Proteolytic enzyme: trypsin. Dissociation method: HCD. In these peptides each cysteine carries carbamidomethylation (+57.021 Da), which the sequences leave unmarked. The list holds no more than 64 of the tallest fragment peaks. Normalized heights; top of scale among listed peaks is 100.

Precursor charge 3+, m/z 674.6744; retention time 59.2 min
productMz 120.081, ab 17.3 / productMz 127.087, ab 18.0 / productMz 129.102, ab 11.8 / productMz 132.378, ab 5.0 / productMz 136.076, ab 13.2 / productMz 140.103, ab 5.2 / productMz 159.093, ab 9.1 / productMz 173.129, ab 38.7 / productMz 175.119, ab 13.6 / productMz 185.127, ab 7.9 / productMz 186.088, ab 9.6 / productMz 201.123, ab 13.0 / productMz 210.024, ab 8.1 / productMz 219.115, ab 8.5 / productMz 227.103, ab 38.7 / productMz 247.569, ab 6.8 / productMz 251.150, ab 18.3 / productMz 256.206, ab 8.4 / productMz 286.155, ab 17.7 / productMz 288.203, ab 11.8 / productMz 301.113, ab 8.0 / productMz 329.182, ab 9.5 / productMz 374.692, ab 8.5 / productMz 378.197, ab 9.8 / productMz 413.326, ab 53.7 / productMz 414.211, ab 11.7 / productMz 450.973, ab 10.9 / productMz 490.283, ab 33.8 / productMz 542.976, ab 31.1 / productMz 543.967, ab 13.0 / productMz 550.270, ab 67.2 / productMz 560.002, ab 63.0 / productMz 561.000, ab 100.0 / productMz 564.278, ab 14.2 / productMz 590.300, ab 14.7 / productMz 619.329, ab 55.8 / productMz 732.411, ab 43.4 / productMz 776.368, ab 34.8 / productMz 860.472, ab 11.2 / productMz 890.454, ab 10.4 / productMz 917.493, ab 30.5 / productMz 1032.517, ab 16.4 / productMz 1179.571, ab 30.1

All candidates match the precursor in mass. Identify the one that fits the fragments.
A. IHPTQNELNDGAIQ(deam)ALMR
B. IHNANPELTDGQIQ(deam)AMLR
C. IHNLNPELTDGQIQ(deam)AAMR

Pick B, IHNANPELTDGQIQ(deam)AMLR.

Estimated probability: 0.99
Assigned peaks: 175.12 [y1], 288.20 [y2], 490.28 [y4], 619.33 [y5], 732.41 [y6], 860.47 [y7], 917.49 [y8], 1032.52 [y9], 251.15 [b2], 550.27 [b5], 776.37 [b7], 301.11 [int DGQ]